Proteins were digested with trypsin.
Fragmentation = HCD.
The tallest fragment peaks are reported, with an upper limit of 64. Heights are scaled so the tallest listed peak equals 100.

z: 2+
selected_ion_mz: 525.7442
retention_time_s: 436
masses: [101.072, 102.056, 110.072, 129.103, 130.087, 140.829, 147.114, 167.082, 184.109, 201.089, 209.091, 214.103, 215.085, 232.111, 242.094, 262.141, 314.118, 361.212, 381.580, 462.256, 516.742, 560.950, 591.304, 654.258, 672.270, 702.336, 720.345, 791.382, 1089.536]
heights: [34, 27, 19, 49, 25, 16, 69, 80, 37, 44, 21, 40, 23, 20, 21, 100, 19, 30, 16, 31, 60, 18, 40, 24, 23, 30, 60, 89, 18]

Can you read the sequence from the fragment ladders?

Precursor: m/z 525.7442; charge: 2+; neutral mass: 1049.474 Da.

The y-ion series, read from the C-terminus, with a start of 19.018 (water plus a proton):
y1 147.114: +128.096 = K
y2 262.141: +115.027 = D
y3 361.212: +99.071 = V
y4 462.256: +101.044 = T
y5 591.304: +129.048 = E
y6 720.345: +129.041 = E
y7 791.382: +71.037 = A
Interval from the last y ion to the full peptide (MH+): 259.10 = tentatively C + R, or M + Q, order unknown

Putting the steps together: [gap 259.10]AEETVDK. This is not a full sequence.

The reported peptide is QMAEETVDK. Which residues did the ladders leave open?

QM weighs 259.099, for the gap of 259.10.
Calculated mass 1049.470 Da; observed 1049.474 Da.

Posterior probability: 99%
Interpreted peaks:
- 101.07: a1
- 102.06: immonium E
- 129.10: y1-H2O
- 130.09: y1-NH3
- 147.11: y1
- 201.09: int(AE)
- 232.11: a2
- 242.09: b2-H2O
- 262.14: y2
- 314.12: b3-NH3
- 361.21: y3
- 462.26: y4
- 516.74: p-H2O 2+
- 591.30: y5
- 672.27: b6-H2O
- 702.34: y6-H2O
- 720.35: y6
- 791.38: y7